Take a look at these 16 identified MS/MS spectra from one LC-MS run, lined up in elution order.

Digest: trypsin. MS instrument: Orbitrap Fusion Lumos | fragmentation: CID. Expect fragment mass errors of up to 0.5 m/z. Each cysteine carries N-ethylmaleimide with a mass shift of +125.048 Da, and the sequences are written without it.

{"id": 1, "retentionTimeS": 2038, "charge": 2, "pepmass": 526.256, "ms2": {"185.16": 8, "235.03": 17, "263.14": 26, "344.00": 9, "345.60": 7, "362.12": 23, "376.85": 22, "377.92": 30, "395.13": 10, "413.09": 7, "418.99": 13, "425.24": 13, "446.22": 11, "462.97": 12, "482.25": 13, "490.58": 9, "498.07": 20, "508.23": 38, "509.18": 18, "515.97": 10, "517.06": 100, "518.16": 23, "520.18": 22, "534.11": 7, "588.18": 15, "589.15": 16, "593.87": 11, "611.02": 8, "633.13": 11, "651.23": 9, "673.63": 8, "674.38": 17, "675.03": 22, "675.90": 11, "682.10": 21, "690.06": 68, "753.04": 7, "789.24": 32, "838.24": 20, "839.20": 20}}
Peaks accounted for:
418.99 → y3 +DER
589.15 → y5 +AV
690.06 → y6 +T
345.60 → y6++
789.24 → y7 +V
395.13 → y7++
263.14 → b2 +DF
362.12 → b3 +V
462.97 → b4 +T
534.11 → b5 +A
633.13 → b6 +V
344.00 → b3-H2O
515.97 → b5-H2O
235.03 → a2
517.06 → precursor-H2O++
Leading candidate: DFVTAVDER 99%
Calculated monoisotopic mass: 1050.4982 Da
Share of listed intensity explained: 47%
Order not fixed by the main ion series: D1-F2, D7-R9

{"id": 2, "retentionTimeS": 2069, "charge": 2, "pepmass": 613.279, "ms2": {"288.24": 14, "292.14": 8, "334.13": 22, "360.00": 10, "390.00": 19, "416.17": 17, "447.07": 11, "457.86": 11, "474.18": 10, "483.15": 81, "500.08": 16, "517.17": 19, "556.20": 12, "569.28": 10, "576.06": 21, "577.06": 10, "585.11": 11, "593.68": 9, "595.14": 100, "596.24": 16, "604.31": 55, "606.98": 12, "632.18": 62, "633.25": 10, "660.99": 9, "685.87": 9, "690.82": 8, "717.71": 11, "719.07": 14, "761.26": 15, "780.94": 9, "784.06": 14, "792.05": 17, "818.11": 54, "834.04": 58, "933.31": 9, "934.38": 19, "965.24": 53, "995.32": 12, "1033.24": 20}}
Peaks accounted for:
416.17 → y3 +QIR
517.17 → y4 +T
632.18 → y5 +D
761.26 → y6 +E
818.11 → y7 +G
965.24 → y8 +F
483.15 → y8++
390.00 → b3-H2O
447.07 → b4-H2O
576.06 → b5-H2O
1033.24 → b9-H2O
604.31 → precursor-H2O++
577.06 → b5-H2O isotope
633.25 → y5 isotope
Leading candidate: EMFGEDTQIR 99%
Calculated monoisotopic mass: 1224.5445 Da
Share of listed intensity explained: 50%
Order not fixed by the main ion series: E1-M2, Q8-R10

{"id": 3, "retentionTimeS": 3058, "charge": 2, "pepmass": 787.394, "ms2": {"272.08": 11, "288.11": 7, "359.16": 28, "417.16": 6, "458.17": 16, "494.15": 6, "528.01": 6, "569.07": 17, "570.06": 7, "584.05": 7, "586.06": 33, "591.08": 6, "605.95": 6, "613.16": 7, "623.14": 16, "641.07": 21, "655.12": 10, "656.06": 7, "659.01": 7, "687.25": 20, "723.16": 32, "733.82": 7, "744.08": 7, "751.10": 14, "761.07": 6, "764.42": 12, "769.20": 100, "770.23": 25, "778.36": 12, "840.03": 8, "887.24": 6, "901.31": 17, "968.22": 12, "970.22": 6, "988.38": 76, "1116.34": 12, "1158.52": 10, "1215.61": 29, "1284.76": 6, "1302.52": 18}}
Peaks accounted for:
272.08 → y2 +PR
359.16 → y3 +S
458.17 → y4 +V
687.25 → y6 +TQ
901.31 → y8 +LT
988.38 → y9 +S
1158.52 → y11 +GI
586.06 → b6
887.24 → b9 +SLT
1116.34 → b11 +TQ
1215.61 → b12 +V
1302.52 → b13 +S
569.07 → b6-NH3
655.12 → b7-H2O
769.20 → b8-NH3
778.36 → precursor-H2O++
570.06 → b6-NH3 isotope
770.23 → b8-NH3 isotope
Leading candidate: DANDGISLTTQVSPR 99%
Calculated monoisotopic mass: 1572.7744 Da
Share of listed intensity explained: 68%
Order not fixed by the main ion series: D1-D4, G5-I6, L8-T9, T10-Q11, P14-R15

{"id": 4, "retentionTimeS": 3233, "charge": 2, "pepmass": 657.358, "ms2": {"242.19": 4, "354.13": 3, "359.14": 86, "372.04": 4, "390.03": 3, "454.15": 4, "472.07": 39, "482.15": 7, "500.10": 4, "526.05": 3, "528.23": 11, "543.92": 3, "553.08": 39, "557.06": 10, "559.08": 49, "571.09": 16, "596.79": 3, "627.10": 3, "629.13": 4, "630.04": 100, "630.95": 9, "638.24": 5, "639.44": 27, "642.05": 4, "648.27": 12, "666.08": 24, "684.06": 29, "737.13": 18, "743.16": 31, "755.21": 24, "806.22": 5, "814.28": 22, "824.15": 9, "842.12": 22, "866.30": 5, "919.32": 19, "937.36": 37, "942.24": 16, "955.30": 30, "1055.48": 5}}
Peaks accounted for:
359.14 → y3 +PSR
472.07 → y4 +L
559.08 → y5 +S
630.04 → y6 +A
743.16 → y7 +I
814.28 → y8 +A
942.24 → y9 +Q
1055.48 → y10 +I
528.23 → y10++
500.10 → b4
571.09 → b5 +A
684.06 → b6 +I
755.21 → b7 +A
842.12 → b8 +S
955.30 → b9 +L
454.15 → y4-H2O
354.13 → b3-H2O
482.15 → b4-H2O
553.08 → b5-H2O
666.08 → b6-H2O
737.13 → b7-H2O
824.15 → b8-H2O
937.36 → b9-H2O
648.27 → precursor-H2O++
630.95 → y6 isotope
Leading candidate: EEIQAIASLPSR 99%
Calculated monoisotopic mass: 1312.6987 Da
Share of listed intensity explained: 86%
Order not fixed by the main ion series: P10-R12

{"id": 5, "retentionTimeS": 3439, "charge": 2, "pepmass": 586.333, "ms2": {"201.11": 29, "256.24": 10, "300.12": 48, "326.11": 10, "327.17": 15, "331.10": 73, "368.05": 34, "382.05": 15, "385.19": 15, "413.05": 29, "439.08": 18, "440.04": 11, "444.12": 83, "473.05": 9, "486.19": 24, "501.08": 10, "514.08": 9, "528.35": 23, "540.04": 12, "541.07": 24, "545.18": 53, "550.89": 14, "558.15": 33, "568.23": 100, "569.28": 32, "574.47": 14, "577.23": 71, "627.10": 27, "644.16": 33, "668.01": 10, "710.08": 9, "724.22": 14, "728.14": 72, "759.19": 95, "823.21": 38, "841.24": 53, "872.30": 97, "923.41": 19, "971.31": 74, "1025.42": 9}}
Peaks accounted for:
331.10 → y3 +PSK
444.12 → y4 +L
545.18 → y5 +T
644.16 → y6 +V
759.19 → y7 +D
872.30 → y8 +I
971.31 → y9 +V
486.19 → y9++
550.89 → y10++ +E
201.11 → b2 +AE
300.12 → b3 +V
413.05 → b4 +I
627.10 → b6 +DV
728.14 → b7 +T
841.24 → b8 +L
1025.42 → b10 +PS
710.08 → b7-H2O
823.21 → b8-H2O
385.19 → a4
577.23 → precursor-H2O++
Leading candidate: AEVIDVTLPSK 99%
Calculated monoisotopic mass: 1170.6496 Da
Share of listed intensity explained: 69%
Order not fixed by the main ion series: P9-S10

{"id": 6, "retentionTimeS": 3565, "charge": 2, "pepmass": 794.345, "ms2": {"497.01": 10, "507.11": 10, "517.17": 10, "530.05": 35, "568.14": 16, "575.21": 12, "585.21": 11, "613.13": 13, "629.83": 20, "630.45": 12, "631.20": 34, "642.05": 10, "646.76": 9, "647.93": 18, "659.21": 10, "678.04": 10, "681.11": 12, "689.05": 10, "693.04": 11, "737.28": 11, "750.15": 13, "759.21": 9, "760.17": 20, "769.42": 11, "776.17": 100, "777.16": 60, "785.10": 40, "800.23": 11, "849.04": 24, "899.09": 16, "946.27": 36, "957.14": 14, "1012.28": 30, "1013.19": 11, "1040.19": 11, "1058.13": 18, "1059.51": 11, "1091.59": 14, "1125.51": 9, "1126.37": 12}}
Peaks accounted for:
530.05 → y4
631.20 → y5 +T
849.04 → y7 +SM
1012.28 → y8 +Y
1125.51 → y9 +I
957.14 → b8
1058.13 → b9 +T
613.13 → y5-H2O
1040.19 → b9-H2O
785.10 → precursor-H2O++
1013.19 → y8 isotope
Leading candidate: MEAMIYSMTPEER 90%
Calculated monoisotopic mass: 1586.6779 Da
Share of listed intensity explained: 32%
Order not fixed by the main ion series: M1-M4, S7-M8, P10-R13

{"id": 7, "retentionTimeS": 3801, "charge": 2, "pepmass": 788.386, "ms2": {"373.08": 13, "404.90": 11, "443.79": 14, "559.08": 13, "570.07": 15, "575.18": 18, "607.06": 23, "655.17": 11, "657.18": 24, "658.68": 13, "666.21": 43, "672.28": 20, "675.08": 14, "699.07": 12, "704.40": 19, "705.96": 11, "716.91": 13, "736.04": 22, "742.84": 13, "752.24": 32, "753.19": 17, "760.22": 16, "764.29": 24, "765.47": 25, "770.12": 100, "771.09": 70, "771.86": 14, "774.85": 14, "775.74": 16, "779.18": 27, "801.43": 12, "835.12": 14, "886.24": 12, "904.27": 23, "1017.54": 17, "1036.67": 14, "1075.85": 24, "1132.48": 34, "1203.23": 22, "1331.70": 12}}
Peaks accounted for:
575.18 → y5
704.40 → y6 +E
904.27 → y8 +EA
1017.54 → y9 +I
1132.48 → y10 +D
1331.70 → y12 +QA
666.21 → y12++
373.08 → b3 +MLQ
559.08 → b5 +AD
672.28 → b6 +I
801.43 → b7 +E
655.17 → b6-NH3
779.18 → precursor-H2O++
Leading candidate: MLQADIEAEEDAIK 90%
Calculated monoisotopic mass: 1574.7498 Da
Share of listed intensity explained: 30%
Order not fixed by the main ion series: M1-L2, E10-K14

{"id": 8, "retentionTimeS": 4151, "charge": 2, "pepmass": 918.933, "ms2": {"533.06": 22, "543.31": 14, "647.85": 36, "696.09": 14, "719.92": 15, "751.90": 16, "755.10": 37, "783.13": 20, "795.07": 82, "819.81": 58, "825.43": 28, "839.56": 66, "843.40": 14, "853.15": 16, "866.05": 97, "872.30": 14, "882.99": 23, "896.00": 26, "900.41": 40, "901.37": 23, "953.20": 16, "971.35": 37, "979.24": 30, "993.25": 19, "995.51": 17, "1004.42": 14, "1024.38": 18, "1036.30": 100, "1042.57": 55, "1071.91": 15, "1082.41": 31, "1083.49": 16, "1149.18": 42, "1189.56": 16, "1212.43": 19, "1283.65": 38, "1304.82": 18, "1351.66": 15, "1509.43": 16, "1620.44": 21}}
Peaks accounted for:
533.06 → y5
647.85 → y6 +D
795.07 → y7 +F
866.05 → y8 +A
979.24 → y9 +L
1036.30 → y10 +G
1149.18 → y11 +L
1351.66 → y13 +SD
1509.43 → y15 +TG
755.10 → y15++
819.81 → y16++ +E
971.35 → b10
1042.57 → b11 +A
1189.56 → b12 +F
783.13 → b8-H2O
953.20 → b10-H2O
1024.38 → b11-H2O
Leading candidate: VVETGSDLGLAFDGDADR 99%
Calculated monoisotopic mass: 1835.8537 Da
Share of listed intensity explained: 58%
Order not fixed by the main ion series: T4-G5, S6-D7, G14-R18

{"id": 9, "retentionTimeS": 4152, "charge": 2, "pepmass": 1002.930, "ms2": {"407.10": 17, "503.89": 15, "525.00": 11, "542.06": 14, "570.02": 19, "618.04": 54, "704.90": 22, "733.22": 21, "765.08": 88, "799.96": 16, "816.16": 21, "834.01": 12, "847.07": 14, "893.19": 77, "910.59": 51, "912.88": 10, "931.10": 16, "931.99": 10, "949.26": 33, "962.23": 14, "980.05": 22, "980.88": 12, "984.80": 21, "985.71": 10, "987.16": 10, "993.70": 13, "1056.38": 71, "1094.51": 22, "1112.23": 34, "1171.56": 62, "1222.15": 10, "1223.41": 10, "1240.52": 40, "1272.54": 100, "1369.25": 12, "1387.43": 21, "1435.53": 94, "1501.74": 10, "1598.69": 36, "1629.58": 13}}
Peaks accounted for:
503.89 → y4
618.04 → y5 +N
765.08 → y6 +F
893.19 → y7 +Q
1056.38 → y8 +Y
1171.56 → y9 +D
1272.54 → y10 +T
1435.53 → y11 +Y
1598.69 → y12 +Y
799.96 → y12++
407.10 → b3 +YGW
570.02 → b4 +Y
733.22 → b5 +Y
834.01 → b6 +T
949.26 → b7 +D
1112.23 → b8 +Y
1240.52 → b9 +Q
1387.43 → b10 +F
1501.74 → b11 +N
1629.58 → b12 +Q
816.16 → b6-H2O
931.10 → b7-H2O
1094.51 → b8-H2O
1223.41 → b9-NH3
1369.25 → b10-H2O
542.06 → a4
993.70 → precursor-H2O++
931.99 → b7-H2O isotope
Leading candidate: YGWYYTDYQFNQNSR 99%
Calculated monoisotopic mass: 2003.8438 Da
Share of listed intensity explained: 82%
Order not fixed by the main ion series: Y1-W3, N13-R15

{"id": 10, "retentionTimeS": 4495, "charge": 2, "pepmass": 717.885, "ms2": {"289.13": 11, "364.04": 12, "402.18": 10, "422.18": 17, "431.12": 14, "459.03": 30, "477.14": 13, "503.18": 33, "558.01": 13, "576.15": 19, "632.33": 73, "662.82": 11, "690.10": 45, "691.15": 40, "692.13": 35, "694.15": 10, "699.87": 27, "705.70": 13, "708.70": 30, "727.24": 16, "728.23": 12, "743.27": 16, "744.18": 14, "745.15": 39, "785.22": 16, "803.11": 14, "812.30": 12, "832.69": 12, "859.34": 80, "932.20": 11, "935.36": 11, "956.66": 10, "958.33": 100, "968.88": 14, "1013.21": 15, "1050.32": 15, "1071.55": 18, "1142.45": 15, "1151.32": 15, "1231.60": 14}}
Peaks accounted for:
289.13 → y2 +NR
402.18 → y3 +L
503.18 → y4 +T
632.33 → y5 +E
745.15 → y6 +L
859.34 → y7 +N
958.33 → y8 +V
1071.55 → y9 +I
1142.45 → y10 +A
364.04 → b3 +EYA
477.14 → b4 +I
576.15 → b5 +V
690.10 → b6 +N
803.11 → b7 +L
932.20 → b8 +E
727.24 → y6-H2O
459.03 → b4-H2O
558.01 → b5-H2O
785.22 → b7-H2O
708.70 → precursor-H2O++
Leading candidate: EYAIVNLETLNR 99%
Calculated monoisotopic mass: 1433.7514 Da
Share of listed intensity explained: 65%
Order not fixed by the main ion series: E1-Y2, N11-R12

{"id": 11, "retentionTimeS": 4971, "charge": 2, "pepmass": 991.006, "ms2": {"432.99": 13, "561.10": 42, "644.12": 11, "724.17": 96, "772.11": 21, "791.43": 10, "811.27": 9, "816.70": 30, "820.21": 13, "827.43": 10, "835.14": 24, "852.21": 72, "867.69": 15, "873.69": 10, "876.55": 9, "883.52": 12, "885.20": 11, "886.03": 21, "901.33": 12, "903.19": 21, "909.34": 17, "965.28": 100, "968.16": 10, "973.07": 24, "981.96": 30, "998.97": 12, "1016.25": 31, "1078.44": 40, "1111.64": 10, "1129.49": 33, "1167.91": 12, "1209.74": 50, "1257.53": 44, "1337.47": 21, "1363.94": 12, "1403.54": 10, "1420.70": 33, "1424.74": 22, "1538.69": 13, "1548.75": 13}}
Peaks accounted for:
432.99 → y4
561.10 → y6 +GA
724.17 → y7 +Y
852.21 → y8 +Q
965.28 → y9 +L
1078.44 → y10 +I
1209.74 → y11 +M
1337.47 → y12 +Q
1424.74 → y13 +S
1538.69 → y14 +N
820.21 → y15++ +T
644.12 → b6
772.11 → b7 +Q
903.19 → b8 +M
1016.25 → b9 +I
1129.49 → b10 +L
1257.53 → b11 +Q
1420.70 → b12 +Y
1548.75 → b14 +GA
835.14 → y8-NH3
811.27 → y15-H2O++
885.20 → b8-H2O
886.03 → b8-NH3
1403.54 → b12-NH3
981.96 → precursor-H2O++
Leading candidate: IDLTNSQMILQYGAGTQK 99%
Calculated monoisotopic mass: 1979.9986 Da
Share of listed intensity explained: 80%
Order not fixed by the main ion series: I1-L3, G13-A14, G15-K18

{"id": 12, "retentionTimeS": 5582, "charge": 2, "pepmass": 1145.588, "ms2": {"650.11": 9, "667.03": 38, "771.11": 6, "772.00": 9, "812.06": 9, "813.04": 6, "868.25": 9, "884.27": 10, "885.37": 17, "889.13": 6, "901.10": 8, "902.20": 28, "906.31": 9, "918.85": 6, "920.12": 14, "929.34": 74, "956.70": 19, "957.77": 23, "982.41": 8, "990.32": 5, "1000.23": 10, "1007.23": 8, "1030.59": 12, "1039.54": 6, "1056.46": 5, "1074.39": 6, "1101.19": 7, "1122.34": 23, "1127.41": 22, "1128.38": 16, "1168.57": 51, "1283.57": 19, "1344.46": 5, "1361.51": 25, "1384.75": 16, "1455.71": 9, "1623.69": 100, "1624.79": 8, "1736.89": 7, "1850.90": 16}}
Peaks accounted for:
929.34 → y9
1000.23 → y10 +A
1168.57 → y12 +PA
1283.57 → y13 +D
1384.75 → y14 +T
1455.71 → y15 +A
1623.69 → y17 +PA
1736.89 → y18 +L
1850.90 → y19 +N
1039.54 → y21++ +NL
667.03 → b6
906.31 → b9 +PAA
1007.23 → b10 +T
1122.34 → b11 +D
1361.51 → b14 +PAA
1030.59 → y21-H2O++
650.11 → b6-NH3
889.13 → b9-NH3
990.32 → b10-NH3
1344.46 → b14-NH3
982.41 → y10-H2O or y20++
1624.79 → y17 isotope
Leading candidate: DPNLNLPAATDPAAPSGATIIDR 99%
Calculated monoisotopic mass: 2289.1601 Da
Share of listed intensity explained: 68%
Order not fixed by the main ion series: D1-P2, N3-L4, P7-A8, P12-A13, P15-R23

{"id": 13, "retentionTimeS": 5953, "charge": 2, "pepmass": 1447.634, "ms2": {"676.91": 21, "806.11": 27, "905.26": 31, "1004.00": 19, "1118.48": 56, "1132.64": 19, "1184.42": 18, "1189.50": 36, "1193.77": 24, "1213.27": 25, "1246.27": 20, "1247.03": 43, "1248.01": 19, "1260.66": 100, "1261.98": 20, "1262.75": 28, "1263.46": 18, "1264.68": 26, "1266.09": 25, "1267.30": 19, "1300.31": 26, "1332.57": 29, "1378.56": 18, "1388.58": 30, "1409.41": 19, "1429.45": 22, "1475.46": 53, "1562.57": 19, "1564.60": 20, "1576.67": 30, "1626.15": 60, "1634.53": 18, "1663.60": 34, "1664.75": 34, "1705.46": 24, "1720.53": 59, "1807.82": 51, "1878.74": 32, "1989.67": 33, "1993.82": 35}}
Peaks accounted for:
676.91 → y7
806.11 → y8 +E
905.26 → y9 +V
1118.48 → y11 +NV
1189.50 → y12 +A
1260.66 → y13 +A
1388.58 → y14 +Q
1475.46 → y15 +S
1576.67 → y16 +T
1663.60 → y17 +S
1720.53 → y18 +G
1807.82 → y19 +S
1878.74 → y20 +A
1993.82 → y21 +D
1193.77 → y24++ +YTE
1634.53 → b16
1705.46 → b17 +A
1989.67 → b20 +ANV
1213.27 → b12-H2O
1300.31 → b13-H2O
1664.75 → y17 isotope
Leading candidate: DTSGFYTEDASGSTSQAANVVEAMEAGAK 99%
Calculated monoisotopic mass: 2893.2560 Da
Share of listed intensity explained: 63%
Order not fixed by the main ion series: D1-F5, Y6-E8, N19-V20, A23-K29

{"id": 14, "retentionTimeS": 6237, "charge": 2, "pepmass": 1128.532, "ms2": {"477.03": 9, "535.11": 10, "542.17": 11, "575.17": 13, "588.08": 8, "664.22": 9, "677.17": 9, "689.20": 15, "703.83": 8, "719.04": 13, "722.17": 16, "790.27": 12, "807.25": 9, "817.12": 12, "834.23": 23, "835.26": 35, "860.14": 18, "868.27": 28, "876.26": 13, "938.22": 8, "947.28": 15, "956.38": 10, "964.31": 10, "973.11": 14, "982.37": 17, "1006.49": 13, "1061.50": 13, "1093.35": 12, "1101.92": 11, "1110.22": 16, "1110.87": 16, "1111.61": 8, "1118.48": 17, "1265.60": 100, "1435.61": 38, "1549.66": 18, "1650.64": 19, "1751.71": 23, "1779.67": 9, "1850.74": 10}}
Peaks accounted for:
477.03 → y4
719.04 → y6 +NQ
834.23 → y7 +D
947.28 → y8 +L
1061.50 → y9 +N
1118.48 → y10 +G
1265.60 → y11 +F
1435.61 → y13 +GI
1549.66 → y14 +N
1650.64 → y15 +T
1751.71 → y16 +T
876.26 → y16++
1006.49 → y18++ +FI
1779.67 → b16
1850.74 → b17 +A
689.20 → b6-H2O
860.14 → b8-H2O
588.08 → b5-H2O or y5-NH3
Leading candidate: EDFITTNGIFGNLDNQAMQK 99%
Calculated monoisotopic mass: 2255.0528 Da
Share of listed intensity explained: 56%
Order not fixed by the main ion series: E1-D2, F3-I4, G8-I9, N15-Q16, M18-K20

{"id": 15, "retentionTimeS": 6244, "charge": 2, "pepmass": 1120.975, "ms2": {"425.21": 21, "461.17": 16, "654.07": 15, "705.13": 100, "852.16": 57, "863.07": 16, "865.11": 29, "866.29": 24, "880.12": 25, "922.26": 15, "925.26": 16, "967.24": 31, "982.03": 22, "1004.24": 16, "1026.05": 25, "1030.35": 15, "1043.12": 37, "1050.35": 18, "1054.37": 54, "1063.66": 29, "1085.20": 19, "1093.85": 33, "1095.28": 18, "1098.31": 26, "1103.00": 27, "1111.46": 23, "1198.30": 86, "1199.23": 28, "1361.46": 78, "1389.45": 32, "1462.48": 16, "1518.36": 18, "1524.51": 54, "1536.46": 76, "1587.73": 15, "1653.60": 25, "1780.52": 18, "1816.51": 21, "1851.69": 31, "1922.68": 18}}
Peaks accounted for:
461.17 → y5
705.13 → y7 +PF
852.16 → y8 +F
967.24 → y9 +D
1054.37 → y10 +S
1111.46 → y11 +G
1198.30 → y12 +S
1361.46 → y13 +Y
1524.51 → y14 +Y
1653.60 → y15 +E
1816.51 → y16 +Y
1063.66 → y18++ +YF
425.21 → b3 +NYF
880.12 → b6 +YEY
1043.12 → b7 +Y
1389.45 → b11
1536.46 → b12 +F
1780.52 → b14 +PF
1851.69 → b15 +A
1922.68 → b16 +A
863.07 → b6-NH3
1518.36 → b12-H2O
1199.23 → y12 isotope
Leading candidate: NYFYEYYSGSDFPFAADGK 99%
Calculated monoisotopic mass: 2239.9375 Da
Share of listed intensity explained: 72%
Order not fixed by the main ion series: Y2-F3, P13-F14, D17-K19

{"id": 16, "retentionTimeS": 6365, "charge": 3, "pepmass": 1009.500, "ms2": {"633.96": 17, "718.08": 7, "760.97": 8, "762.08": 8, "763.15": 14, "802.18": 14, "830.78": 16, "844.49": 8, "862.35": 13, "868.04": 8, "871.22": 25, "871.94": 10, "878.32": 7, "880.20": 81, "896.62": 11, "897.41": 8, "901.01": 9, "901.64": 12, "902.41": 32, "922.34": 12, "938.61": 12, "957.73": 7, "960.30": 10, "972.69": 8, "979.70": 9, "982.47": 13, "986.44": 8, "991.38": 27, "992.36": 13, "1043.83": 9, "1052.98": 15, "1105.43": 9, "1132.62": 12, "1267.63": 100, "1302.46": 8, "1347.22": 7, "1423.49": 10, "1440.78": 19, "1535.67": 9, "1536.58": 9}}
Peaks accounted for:
718.08 → y6
922.34 → y8 +GF
1267.63 → y11 +PTF
1423.49 → y13 +GV
862.35 → y16++ +AVE
802.18 → b16++
830.78 → b17++ +G
880.20 → b18++ +V
979.70 → b20++ +PT
1052.98 → b21++ +F
1440.78 → b28++
1535.67 → y14-NH3
1043.83 → b21-H2O++
1536.58 → y14-NH3 isotope
Leading candidate: RPTQSGGTDASVFAVEGVPTFGFNTQDIK 90%
Calculated monoisotopic mass: 3025.4781 Da
Share of listed intensity explained: 51%
Order not fixed by the main ion series: R1-F13, A14-E16, P19-T20, G22-F23, N24-I28